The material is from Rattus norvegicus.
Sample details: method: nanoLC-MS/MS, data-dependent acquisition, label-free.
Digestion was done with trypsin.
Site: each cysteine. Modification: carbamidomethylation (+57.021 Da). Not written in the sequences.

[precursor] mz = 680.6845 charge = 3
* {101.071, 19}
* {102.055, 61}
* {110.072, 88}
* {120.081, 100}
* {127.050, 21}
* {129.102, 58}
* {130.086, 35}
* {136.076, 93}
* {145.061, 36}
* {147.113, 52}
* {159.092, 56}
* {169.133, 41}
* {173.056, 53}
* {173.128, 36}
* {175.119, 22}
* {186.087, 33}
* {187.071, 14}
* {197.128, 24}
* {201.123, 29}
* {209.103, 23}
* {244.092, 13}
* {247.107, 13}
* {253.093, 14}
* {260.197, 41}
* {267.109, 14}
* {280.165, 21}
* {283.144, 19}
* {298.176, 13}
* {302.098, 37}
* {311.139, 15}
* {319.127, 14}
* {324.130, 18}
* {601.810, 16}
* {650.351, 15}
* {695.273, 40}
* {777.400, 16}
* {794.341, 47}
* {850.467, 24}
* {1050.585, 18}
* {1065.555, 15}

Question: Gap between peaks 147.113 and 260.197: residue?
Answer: The step is 113.084; leucine or isoleucine (L/I) has residue mass 113.084 and matches it.

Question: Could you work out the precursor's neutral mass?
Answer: Result 2039.032 Da; calc: (m/z − 1.00728) × 3.

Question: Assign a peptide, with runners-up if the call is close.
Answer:
1) AHDAQGDVPVTVTVQDFLK	0.99

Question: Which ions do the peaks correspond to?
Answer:
mz,ion
101.071,Q immonium
110.072,H immonium
120.081,F immonium
129.102,y1-H2O
130.086,y1-NH3
147.113,y1
209.103,b2
260.197,y2
280.165,internal PVT-H2O
298.176,internal PVT
324.130,b3
650.351,y5
695.273,b7
794.341,b8
850.467,y7
1050.585,y9